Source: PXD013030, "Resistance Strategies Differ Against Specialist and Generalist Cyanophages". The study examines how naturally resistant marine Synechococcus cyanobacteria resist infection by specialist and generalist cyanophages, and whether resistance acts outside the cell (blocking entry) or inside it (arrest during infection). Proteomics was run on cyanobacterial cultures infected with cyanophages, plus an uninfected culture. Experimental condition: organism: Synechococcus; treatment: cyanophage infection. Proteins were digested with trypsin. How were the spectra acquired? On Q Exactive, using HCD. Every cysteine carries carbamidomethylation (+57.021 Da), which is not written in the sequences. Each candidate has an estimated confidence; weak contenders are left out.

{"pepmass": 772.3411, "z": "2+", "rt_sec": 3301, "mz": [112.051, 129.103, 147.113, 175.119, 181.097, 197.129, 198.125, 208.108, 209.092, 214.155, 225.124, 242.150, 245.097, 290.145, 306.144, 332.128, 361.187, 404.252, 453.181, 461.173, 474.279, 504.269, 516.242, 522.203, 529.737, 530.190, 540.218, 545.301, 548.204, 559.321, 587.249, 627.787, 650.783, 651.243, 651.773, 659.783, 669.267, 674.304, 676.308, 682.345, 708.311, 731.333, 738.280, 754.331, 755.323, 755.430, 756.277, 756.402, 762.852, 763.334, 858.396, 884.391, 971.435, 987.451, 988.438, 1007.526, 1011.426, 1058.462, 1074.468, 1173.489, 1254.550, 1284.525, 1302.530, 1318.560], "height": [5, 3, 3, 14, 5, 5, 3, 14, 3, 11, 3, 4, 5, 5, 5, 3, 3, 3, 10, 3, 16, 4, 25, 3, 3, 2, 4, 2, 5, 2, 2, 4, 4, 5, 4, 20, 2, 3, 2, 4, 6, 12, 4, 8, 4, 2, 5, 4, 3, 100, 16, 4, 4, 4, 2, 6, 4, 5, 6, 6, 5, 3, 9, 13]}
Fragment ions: {"175.119": "y1", "290.145": "y2", "516.242": "y4", "858.396": "y8", "1074.468": "y10", "1318.560": "y12", "659.783": "y12(2+)", "708.311": "y13(2+)", "754.331": "y7-17", "627.787": "y12-64(2+)", "650.783": "y12-18(2+)", "676.308": "y13-64(2+)", "208.108": "b2-18", "209.092": "b2-17", "306.144": "b3-17", "453.181": "b4-17", "540.218": "b5-17", "198.125": "a2", "763.334": "p-18(2+)", "245.097": "internal PM(ox)", "332.128": "internal PM(ox)S", "461.173": "internal PM(ox)SE", "548.204": "internal PM(ox)SES"}
Peptide call: QPPM(ox)SESPGTPEDR - confident
Molecular formula: C62H98N18O26S; Precursor error: +3.6 ppm; Explained intensity: 61%; Observed mass: 1542.668 Da; Order not shown by the fragments: P3-M4, S5-E6, S7-T10, P11-E12